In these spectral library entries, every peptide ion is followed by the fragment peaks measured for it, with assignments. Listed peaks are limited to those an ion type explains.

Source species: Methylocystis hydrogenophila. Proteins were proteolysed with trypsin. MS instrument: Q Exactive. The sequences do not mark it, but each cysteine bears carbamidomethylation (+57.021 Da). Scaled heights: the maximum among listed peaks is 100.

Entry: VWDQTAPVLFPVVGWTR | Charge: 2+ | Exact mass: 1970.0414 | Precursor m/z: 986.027
1. productMz: 159.092, rel: 6, annotation: immonium W
2. productMz: 169.134, rel: 3, annotation: internal PV-CO
3. productMz: 175.119, rel: 4, annotation: y1
4. productMz: 197.128, rel: 3, annotation: internal PV
5. productMz: 212.103, rel: 3, annotation: internal QT-H2O
6. productMz: 230.114, rel: 2, annotation: internal QT
7. productMz: 244.093, rel: 3, annotation: internal DQ
8. productMz: 258.161, rel: 6, annotation: a2
9. productMz: 286.156, rel: 9, annotation: b2
10. productMz: 302.113, rel: 5, annotation: internal WD
11. productMz: 310.212, rel: 2, annotation: internal PVL
12. productMz: 327.131, rel: 6, annotation: internal DQT-H2O
13. productMz: 345.139, rel: 4, annotation: internal DQT
14. productMz: 401.181, rel: 7, annotation: b3
15. productMz: 416.178, rel: 3, annotation: internal DQTA
16. productMz: 430.172, rel: 8, annotation: internal WDQ
17. productMz: 519.269, rel: 7, annotation: y4
18. productMz: 529.240, rel: 2, annotation: b4
19. productMz: 612.274, rel: 3, annotation: b5-H2O
20. productMz: 618.339, rel: 3, annotation: y5
21. productMz: 630.284, rel: 4, annotation: b5
22. productMz: 683.315, rel: 6, annotation: b6-H2O
23. productMz: 701.324, rel: 6, annotation: b6
24. productMz: 814.457, rel: 26, annotation: y7
25. productMz: 961.527, rel: 16, annotation: y8
26. productMz: 1074.611, rel: 10, annotation: y9
27. productMz: 1270.731, rel: 100, annotation: y11
28. productMz: 1341.769, rel: 20, annotation: y12
29. productMz: 1442.814, rel: 12, annotation: y13
30. productMz: 1570.871, rel: 3, annotation: y14
31. productMz: 1685.897, rel: 6, annotation: y15
END
Match probability: 99%

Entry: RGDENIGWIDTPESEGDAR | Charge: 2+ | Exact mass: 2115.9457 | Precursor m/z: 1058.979
1. productMz: 157.108, rel: 2, annotation: y1-H2O
2. productMz: 175.119, rel: 10, annotation: y1
3. productMz: 214.129, rel: 1, annotation: b2
4. productMz: 229.130, rel: 3, annotation: y2-NH3
5. productMz: 244.091, rel: 1, annotation: internal EN
6. productMz: 246.156, rel: 100, annotation: y2
7. productMz: 329.157, rel: 22, annotation: b3
8. productMz: 344.157, rel: 1, annotation: y3-NH3
9. productMz: 418.204, rel: 12, annotation: y4
10. productMz: 458.198, rel: 8, annotation: b4
11. productMz: 572.242, rel: 2, annotation: b5
12. productMz: 634.279, rel: 12, annotation: y6
13. productMz: 685.331, rel: 5, annotation: b6
14. productMz: 742.345, rel: 3, annotation: b7
15. productMz: 843.344, rel: 3, annotation: y8-NH3
16. productMz: 860.379, rel: 5, annotation: y8
17. productMz: 928.431, rel: 4, annotation: b8
18. productMz: 943.420, rel: 2, annotation: y9-H2O
19. productMz: 961.421, rel: 72, annotation: y9
20. productMz: 1041.515, rel: 7, annotation: b9
21. productMz: 1049.980, rel: 16, annotation: precursor-H2O++
22. productMz: 1050.470, rel: 48, annotation: precursor-NH3++
23. productMz: 1076.453, rel: 4, annotation: y10
24. productMz: 1139.508, rel: 5, annotation: b10-NH3
25. productMz: 1156.538, rel: 75, annotation: b10
26. productMz: 1189.526, rel: 1, annotation: y11
27. productMz: 1257.597, rel: 7, annotation: b11
28. productMz: 1375.623, rel: 1, annotation: y12
29. productMz: 1432.636, rel: 4, annotation: y13
30. productMz: 1483.678, rel: 10, annotation: b13
31. productMz: 1545.728, rel: 1, annotation: y14
32. productMz: 1659.766, rel: 6, annotation: y15
33. productMz: 1699.749, rel: 8, annotation: b15
34. productMz: 1788.797, rel: 9, annotation: y16
35. productMz: 1854.775, rel: 4, annotation: b17-NH3
36. productMz: 1871.809, rel: 54, annotation: b17
37. productMz: 1903.858, rel: 1, annotation: y17
38. productMz: 1942.866, rel: 3, annotation: b18
39. productMz: 1960.849, rel: 3, annotation: y18
END
Match probability: 99%

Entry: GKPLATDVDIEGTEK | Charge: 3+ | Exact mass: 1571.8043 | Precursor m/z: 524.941
1. productMz: 129.102, rel: 89, annotation: y1-H2O
2. productMz: 130.086, rel: 11, annotation: y1-NH3
3. productMz: 147.113, rel: 19, annotation: y1
4. productMz: 169.097, rel: 10, annotation: b2-NH3
5. productMz: 186.124, rel: 35, annotation: b2
6. productMz: 258.145, rel: 13, annotation: y2-H2O
7. productMz: 276.156, rel: 12, annotation: y2
8. productMz: 282.181, rel: 19, annotation: internal PLA
9. productMz: 377.205, rel: 10, annotation: y3
10. productMz: 416.214, rel: 17, annotation: y4-H2O
11. productMz: 434.225, rel: 64, annotation: y4
12. productMz: 467.298, rel: 17, annotation: b5
13. productMz: 498.259, rel: 41, annotation: internal PLATD
14. productMz: 545.256, rel: 31, annotation: y5-H2O
15. productMz: 563.267, rel: 91, annotation: y5
16. productMz: 665.363, rel: 10, annotation: b7-H2O
17. productMz: 676.351, rel: 55, annotation: y6
18. productMz: 683.372, rel: 62, annotation: b7
19. productMz: 773.366, rel: 12, annotation: y7-H2O
20. productMz: 791.377, rel: 100, annotation: y7
21. productMz: 890.445, rel: 10, annotation: y8
22. productMz: 897.467, rel: 40, annotation: b9
END
Match probability: 99%